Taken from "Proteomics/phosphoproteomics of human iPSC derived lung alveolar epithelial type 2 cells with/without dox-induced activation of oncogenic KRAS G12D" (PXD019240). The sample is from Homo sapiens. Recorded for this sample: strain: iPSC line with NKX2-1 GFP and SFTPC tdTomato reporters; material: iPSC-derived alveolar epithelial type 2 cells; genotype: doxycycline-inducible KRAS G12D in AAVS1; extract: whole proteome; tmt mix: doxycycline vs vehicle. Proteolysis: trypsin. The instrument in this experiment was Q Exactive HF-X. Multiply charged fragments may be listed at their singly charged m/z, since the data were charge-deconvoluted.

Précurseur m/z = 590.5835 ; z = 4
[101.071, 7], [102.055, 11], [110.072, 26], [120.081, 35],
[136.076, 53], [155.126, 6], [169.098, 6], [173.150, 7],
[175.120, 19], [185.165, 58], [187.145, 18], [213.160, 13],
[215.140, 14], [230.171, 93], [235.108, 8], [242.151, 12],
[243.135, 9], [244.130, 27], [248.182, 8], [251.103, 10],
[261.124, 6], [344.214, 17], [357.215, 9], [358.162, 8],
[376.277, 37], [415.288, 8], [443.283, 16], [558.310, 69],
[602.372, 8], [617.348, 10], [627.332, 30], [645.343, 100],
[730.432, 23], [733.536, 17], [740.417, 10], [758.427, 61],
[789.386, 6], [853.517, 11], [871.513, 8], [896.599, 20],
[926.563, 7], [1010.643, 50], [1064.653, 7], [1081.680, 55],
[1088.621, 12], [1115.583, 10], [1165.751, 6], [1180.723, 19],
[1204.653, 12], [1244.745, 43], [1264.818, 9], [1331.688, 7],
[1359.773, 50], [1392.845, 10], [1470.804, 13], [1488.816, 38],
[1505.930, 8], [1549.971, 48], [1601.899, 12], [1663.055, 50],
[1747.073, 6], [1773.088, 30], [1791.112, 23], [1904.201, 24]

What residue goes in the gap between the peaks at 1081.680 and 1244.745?
The difference is 163.065, which corresponds to tyrosine (Y), residue mass 163.063.

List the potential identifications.
[TMT6plex]-NVDSILEDYANYK[TMT6plex]K[TMT6plex]
Confidence: almost certain, 99%
Other contenders: none close

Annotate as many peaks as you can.
- b4, 645.343
- cleaved tag, 230.171
- b3, 558.310
- b5, 758.427
- y5, 1081.680
- immonium Y, 136.076
- y7, 1359.773
- y4, 1010.643
- y6, 1244.745
- y8, 1488.816
- y1, 376.277
- b4-H2O, 627.332
- a5, 730.432
- y3, 896.599
- y2, 733.536
- b1, 344.214
- b2, 443.283
- int. LE-CO, 215.140
- y8-H2O, 1470.804
- y9, 1601.899
- immonium E, 102.055
- b5-H2O, 740.417
- a4, 617.348
- b8, 1115.583
- int. LE, 243.135
- int. LED, 358.162
- b6, 871.513
- int. YA, 235.108
- a2, 415.288
- y5-NH3, 1064.653

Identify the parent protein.
Mortality factor 4-like protein 1 (MORF4L1, Q9UBU8), residues 228 to 241.